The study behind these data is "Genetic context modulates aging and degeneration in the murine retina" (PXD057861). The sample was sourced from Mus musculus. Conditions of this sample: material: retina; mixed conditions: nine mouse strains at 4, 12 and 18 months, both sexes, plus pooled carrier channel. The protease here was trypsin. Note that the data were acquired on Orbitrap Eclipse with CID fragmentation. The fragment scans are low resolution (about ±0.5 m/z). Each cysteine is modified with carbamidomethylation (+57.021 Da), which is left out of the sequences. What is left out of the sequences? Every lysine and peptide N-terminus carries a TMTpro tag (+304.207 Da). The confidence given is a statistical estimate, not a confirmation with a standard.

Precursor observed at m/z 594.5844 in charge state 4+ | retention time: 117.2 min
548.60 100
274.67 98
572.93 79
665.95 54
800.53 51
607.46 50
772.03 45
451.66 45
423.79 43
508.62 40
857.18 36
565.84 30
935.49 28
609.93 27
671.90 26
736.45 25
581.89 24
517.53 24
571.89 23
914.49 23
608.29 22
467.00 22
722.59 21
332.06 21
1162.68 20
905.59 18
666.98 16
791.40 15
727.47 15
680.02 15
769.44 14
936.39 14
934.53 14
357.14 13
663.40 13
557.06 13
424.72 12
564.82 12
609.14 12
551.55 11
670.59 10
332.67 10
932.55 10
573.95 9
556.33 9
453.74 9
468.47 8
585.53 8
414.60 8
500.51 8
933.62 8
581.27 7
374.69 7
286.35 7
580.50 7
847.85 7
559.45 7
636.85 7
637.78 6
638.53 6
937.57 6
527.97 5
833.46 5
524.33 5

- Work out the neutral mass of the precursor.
  2374.308 Da; that is (m/z − 1.00728) times 4.

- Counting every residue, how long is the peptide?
  16 residues in total.

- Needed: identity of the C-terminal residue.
  Residue: lysine (K).

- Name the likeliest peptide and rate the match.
  FGPYYTEPVIAGLDPK (confidence 0.99)

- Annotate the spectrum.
  332.67 -> y3^2; 451.66 -> y1; 548.60 -> y2; 607.46 -> y9^2; 680.02 -> b9^2; 722.59 -> y11^2; 736.45 -> b10^2; 769.44 -> b4; 772.03 -> b11^2; 800.53 -> b12^2; 833.46 -> y5; 857.18 -> b13^2; 932.55 -> b5; 1162.68 -> b7

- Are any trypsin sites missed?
  The peptide contains none.

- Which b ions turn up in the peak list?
  b4, b5, b7, b9, b10, b11, b12 and b13.

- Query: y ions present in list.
  y1, y2, y3, y5, y9 and y11.

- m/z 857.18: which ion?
  The m/z 857.18 peak is b13^2, meaning the first 13 residues (FGPYYTEPVIAGL), charge 2+.